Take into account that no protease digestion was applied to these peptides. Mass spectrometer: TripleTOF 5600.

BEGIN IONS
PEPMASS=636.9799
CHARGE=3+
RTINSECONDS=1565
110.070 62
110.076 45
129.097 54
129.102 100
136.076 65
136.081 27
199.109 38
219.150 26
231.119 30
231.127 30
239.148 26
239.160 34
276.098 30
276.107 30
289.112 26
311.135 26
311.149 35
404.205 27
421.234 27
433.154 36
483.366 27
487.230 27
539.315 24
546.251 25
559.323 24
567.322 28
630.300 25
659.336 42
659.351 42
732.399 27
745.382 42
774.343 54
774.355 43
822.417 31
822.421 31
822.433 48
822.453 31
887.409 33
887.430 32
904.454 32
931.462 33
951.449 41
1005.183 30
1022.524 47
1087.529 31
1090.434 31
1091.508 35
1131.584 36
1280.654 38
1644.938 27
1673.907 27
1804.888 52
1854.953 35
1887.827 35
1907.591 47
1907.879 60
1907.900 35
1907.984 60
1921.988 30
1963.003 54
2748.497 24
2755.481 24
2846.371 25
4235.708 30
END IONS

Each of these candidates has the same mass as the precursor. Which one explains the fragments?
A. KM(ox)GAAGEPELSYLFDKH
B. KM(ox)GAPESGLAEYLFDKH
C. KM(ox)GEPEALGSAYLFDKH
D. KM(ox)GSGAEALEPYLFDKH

Candidate B.

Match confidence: 0.99
Ion assignments: 136.076 [imm. Y], 110.070 [imm. H], 774.343 [b8], 1022.524 [y8], 659.351 [y5], 951.449 [y7], 887.430 [b9], 822.417 [y6], 1087.529 [b11], 276.098 [M(ox)GA internal], 404.205 [b4], 546.251 [y4], 630.300 [b6]